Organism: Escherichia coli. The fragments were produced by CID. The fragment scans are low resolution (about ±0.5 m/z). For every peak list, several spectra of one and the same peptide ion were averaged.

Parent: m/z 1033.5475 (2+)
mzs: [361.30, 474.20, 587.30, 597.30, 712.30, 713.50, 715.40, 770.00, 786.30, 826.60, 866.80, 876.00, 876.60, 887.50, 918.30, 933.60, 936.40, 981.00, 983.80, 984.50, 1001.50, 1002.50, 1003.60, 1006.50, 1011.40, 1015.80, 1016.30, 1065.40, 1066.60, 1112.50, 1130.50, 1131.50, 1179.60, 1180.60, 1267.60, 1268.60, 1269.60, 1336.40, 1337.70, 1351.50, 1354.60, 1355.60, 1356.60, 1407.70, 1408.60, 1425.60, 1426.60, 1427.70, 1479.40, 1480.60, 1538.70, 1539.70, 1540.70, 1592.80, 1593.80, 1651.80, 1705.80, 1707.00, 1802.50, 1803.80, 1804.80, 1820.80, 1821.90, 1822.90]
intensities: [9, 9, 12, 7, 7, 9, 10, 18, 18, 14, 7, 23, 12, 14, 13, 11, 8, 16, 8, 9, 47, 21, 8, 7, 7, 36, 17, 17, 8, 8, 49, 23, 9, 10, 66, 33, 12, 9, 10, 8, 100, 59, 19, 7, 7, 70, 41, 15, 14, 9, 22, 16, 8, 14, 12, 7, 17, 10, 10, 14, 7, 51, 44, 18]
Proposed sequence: VTDVLLASHENTAQIIDAR
How sure: 0.99
Next best: none found
Formula: C88H148N26O31
Theoretical neutral mass: 2065.0804 Da
From protein: 3-mercaptopyruvate sulfurtransferase (sseA, P31142)
Protein positions: 157-175
Taxon: Escherichia coli
Residues the ladder does not order: A18-R19
Explained peaks: y4 (474.20); y5 (587.30); b7 (712.30); y13 2+ (713.50); y6 (715.40); y14 2+ (770.00); y7 (786.30); y15 2+ (826.60); y16-H2O 2+ (866.80); y16 2+ (876.00); y8 (887.50); y17 2+ (933.60); b9 (936.40); y18 2+ (983.80); y9 (1001.50); y9 isotope (1002.50); b10 (1065.40); b10 isotope (1066.60); y10-H2O (1112.50); y10 (1130.50); y10 isotope (1131.50); b11 (1179.60); y11 (1267.60); y11 isotope (1268.60); b13 (1351.50); y12 (1354.60); y12 isotope (1355.60); y13-H2O (1407.70); y13-NH3 (1408.60); y13 (1425.60); y13 isotope (1426.60); y14 (1538.70); y14 isotope (1539.70); b15 (1592.80); b15 isotope (1593.80); y15 (1651.80); b16 (1705.80); b16 isotope (1707.00); b17-NH3 (1803.80); b17-NH3 isotope (1804.80); b17 (1820.80); b17 isotope (1821.90)